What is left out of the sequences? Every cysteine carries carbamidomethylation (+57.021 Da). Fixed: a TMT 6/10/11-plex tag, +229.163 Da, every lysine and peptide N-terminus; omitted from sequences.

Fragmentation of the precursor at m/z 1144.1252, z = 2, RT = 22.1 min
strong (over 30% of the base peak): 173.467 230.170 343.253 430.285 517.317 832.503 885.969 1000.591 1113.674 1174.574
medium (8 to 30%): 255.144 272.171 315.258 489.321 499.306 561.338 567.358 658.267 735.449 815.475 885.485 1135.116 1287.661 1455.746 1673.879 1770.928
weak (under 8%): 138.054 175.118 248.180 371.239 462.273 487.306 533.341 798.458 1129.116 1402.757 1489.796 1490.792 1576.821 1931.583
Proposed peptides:
  LSSPPSSSSDLPAPPAPVVPR, probability 99%
Modified residues: only the fixed ones | Precursor mass error: -2.8 ppm | Matched intensity: 85% | Backbone bonds with an ion: 15 of 20 | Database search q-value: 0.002 | Species: Chaetomium thermophilum | Observed mass: 2286.236 Da | Order taken from the database: S8-D10, P12-A13, P15-A16, P17-V18
Fragment matches:
1113.674: y(11)
517.317: b(3)
1000.591: y(10)
1174.574: b(10)
832.503: y(8)
230.170: intact tag
430.285: b(2)
885.969: y(18)++
343.253: b(1)
1455.746: b(13)
1770.928: y(18)
489.321: a(3)
567.358: y(5)
1287.661: b(11)
315.258: a(1)
1135.116: precursor-H2O++
1673.879: y(17)
499.306: b(3)-H2O
272.171: y(2)
815.475: y(8)-NH3
255.144: y(2)-NH3
561.338: int. PPAPVV
885.485: b(7)
735.449: y(7)
175.118: y(1)
798.458: b(6)
1490.792: y(15) isotope
462.273: int. PPAPV
1489.796: y(15)
1402.757: y(14)
371.239: y(3)
1576.821: y(16)

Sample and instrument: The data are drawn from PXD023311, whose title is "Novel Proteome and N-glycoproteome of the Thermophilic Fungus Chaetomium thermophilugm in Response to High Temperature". The biological source of the sample is Thermochaetoides thermophila. The digesting enzyme was trypsin. MS/MS on Q Exactive Plus, fragmentation by HCD.